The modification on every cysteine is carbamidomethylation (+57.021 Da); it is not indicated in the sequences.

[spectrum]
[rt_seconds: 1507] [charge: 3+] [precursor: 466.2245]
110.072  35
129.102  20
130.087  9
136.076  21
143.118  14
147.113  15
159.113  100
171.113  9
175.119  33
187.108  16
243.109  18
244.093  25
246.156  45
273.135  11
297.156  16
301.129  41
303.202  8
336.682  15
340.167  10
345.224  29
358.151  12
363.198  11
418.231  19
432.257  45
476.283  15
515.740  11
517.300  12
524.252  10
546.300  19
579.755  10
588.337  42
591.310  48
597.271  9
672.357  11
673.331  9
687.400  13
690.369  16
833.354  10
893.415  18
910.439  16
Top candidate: SVYHGYGSNSVAR, probability 99%
Mods: none; Chemical formula: C60H89N19O20; Neutral mass: 1395.652 Da; Order not fixed by the main ion series: S1-V2, G5-S8
Fragment assignments: immonium H 110.072, immonium Y 136.076, int(VA-CO) 143.118, a2+ 159.113, int(VA) 171.113, y1+ 175.119, b2+ 187.108, y2+ 246.156, int(YH-CO) 273.135, int(YH) 301.129, y3+ 345.224, int(YHG) 358.151, y4+ 432.257, y10-NH3++ 515.740, y10++ 524.252, y5+ 546.300, y11-NH3++ 597.271, y7-NH3+ 673.331, b8-H2O+ 833.354, y9-NH3+ 893.415, y9+ 910.439
Likely interfering peptide: GDAVAVDGVK (2+), giving y1+ 147.113, b3+ 244.093, y3+ 303.202, y4+ 418.231, y5+ 517.300, y6+ 588.337, y7+ 687.400

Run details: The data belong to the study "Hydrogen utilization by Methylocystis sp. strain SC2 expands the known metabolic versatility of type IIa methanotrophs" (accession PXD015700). Sample from Methylocystis hydrogenophila. Conditions of this sample: strain: SC2; material: cells. Protease used: trypsin. Instrument for these spectra: Q Exactive.